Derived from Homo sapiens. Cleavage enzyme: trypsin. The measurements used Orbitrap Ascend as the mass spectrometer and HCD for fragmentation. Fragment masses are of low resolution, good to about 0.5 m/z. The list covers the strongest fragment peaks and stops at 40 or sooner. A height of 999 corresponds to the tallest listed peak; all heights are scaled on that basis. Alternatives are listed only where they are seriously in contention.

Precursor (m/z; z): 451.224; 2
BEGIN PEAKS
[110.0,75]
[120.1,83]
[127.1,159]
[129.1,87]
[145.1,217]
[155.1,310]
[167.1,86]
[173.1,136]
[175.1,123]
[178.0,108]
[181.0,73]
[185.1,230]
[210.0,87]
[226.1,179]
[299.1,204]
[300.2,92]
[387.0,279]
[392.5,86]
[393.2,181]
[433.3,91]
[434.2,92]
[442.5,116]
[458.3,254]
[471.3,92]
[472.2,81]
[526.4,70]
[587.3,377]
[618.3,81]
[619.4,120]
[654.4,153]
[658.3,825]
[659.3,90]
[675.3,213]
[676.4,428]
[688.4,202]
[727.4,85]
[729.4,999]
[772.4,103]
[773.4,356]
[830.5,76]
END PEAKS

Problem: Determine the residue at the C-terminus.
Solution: That is arginine (R).

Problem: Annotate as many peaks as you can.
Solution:
185.1,y1
458.3,y3
587.3,y4
658.3,y5
729.4,y6
830.5,y7
173.1,b2
167.1,y1-H2O
155.1,b2-H2O
226.1,b3-H2O
145.1,a2
442.5,precursor-H2O^2
659.3,y5 M+1

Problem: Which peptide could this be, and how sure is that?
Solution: ATAAEC[Carbamidomethyl]LR[Label:13C(6)15N(4)]
Probability correct: 0.99